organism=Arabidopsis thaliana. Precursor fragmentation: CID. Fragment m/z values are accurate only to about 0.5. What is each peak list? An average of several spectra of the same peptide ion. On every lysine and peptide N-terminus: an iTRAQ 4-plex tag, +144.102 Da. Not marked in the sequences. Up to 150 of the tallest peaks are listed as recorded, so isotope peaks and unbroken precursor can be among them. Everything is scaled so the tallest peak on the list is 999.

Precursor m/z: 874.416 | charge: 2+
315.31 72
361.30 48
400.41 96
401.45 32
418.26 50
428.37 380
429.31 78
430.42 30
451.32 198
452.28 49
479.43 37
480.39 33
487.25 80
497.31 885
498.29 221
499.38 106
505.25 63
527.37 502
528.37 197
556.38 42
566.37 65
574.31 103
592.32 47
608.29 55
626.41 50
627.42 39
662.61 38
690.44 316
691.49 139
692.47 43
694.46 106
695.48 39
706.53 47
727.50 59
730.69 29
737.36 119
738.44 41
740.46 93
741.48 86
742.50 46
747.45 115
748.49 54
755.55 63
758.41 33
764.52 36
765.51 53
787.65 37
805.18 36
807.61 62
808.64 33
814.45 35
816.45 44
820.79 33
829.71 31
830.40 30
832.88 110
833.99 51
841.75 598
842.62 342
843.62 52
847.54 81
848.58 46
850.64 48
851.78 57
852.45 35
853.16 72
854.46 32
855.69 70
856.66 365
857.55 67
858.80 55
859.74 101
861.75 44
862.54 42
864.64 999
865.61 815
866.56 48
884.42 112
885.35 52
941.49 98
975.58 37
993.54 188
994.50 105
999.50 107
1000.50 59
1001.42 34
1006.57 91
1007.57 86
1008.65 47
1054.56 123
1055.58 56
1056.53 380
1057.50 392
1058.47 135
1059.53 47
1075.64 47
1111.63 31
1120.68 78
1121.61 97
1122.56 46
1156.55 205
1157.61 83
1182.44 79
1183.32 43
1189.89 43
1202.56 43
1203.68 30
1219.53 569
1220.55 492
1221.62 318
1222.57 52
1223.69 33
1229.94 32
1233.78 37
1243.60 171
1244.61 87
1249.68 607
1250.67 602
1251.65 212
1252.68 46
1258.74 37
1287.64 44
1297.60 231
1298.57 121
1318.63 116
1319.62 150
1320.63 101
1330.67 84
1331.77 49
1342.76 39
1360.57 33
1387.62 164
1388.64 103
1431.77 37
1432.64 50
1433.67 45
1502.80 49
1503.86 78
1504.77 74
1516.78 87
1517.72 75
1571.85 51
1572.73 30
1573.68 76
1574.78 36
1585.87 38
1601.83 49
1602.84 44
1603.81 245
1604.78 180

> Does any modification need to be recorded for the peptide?
No reportable modification.

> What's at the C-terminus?
R = arginine.

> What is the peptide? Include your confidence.
SEGSSYEGLQDYLR
ID confidence: 0.99

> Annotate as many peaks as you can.
- y7+, 864.64
- y8++, 497.31
- b11+, 1297.60
- y9+, 1156.55
- y3+, 451.32
- y8+, 993.54
- y10+, 1243.60
- y12+, 1387.62
- b9+, 1054.56
- b11+ isotope, 1298.57
- b6-H2O+, 737.36
- b7+, 884.42
- y5+, 694.46
- y8+ isotope, 994.50
- y12+ isotope, 1388.64
- b5-H2O+, 574.31
- b8+, 941.49
- y10+ isotope, 1244.61
- y13+, 1516.78
- y11+, 1330.67
- y9+ isotope, 1157.61
- y7-NH3+, 847.54
- b4-H2O+, 487.25
- b13+, 1573.68
- y13+ isotope, 1517.72
- y4+, 566.37
- b4+, 505.25
- y6+, 807.61
- b9+ isotope, 1055.58
- b7+ isotope, 885.35
- a12+, 1432.64
- b3+, 418.26
- y3+ isotope, 452.28
- y11+ isotope, 1331.77
- b2+, 361.30
- b5+, 592.32
- y7-NH3+ isotope, 848.58
- b6-H2O+ isotope, 738.44
- y5+ isotope, 695.48
- y8-H2O+, 975.58
- b13+ isotope, 1574.78
- y6+ isotope, 808.64

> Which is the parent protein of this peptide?
Protein translocase subunit SECA1, chloroplastic (SECA1, Q9SYI0), residues 873 to 886.

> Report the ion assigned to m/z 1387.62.
The ion y12+ gives the peak at m/z 1387.62; it corresponds to the last 12 residues (GSSYEGLQDYLR), charge 1+.

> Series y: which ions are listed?
y3, y4, y5, y6, y7, y8, y9, y10, y11, y12 and y13.

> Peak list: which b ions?
b2, b3, b4, b5, b7, b8, b9, b11 and b13.